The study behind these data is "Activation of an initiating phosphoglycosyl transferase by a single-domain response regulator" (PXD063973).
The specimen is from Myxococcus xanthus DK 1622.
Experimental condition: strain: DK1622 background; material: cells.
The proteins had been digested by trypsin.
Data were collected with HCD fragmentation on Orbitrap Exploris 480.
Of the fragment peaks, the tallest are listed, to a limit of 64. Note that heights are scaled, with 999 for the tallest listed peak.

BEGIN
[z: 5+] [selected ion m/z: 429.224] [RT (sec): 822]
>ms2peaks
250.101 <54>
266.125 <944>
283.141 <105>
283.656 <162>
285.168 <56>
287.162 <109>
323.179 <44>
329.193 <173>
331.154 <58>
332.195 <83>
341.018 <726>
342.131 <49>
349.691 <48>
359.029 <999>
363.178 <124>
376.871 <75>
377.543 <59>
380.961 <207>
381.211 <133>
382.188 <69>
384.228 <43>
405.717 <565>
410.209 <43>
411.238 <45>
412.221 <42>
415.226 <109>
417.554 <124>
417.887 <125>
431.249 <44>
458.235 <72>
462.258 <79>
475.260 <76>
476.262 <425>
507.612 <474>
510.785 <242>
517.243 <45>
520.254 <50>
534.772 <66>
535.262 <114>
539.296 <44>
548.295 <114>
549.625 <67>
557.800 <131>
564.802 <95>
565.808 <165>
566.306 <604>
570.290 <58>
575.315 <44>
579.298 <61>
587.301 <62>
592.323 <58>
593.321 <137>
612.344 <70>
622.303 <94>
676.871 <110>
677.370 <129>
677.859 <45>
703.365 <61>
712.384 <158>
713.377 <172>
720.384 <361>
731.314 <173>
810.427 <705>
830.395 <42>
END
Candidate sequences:
1. TQTFGSPAEAQKEHDKLVR 90%
Chemical formula: C92H148N28O31
Calculated monoisotopic mass: 2141.0865 Da
Backbone bonds with an ion: 5 of 18
Protein match: WGR domain protein (MXAN_2892, Q1D8C0)
Location: 39-57
Protein's organism: Myxococcus xanthus
Fragment annotation: 384.23 [y6^2+] | 612.34 [y10^2+] | 676.87 [y11^2+] | 712.38 [y12^2+] | 475.26 [y12^3+] | 507.61 [y13^3+] | 517.24 [b5-18] | 677.37 [y11^2+ 13C]
Likely also present: HQPLPFHPNAK/3 at m/z 429.23, with 266.13 [b2] | 332.20 [y3] | 363.18 [b3] | 476.26 [b4] | 566.31 [y5] | 713.38 [y6] | 720.38 [b6] | 810.43 [y7]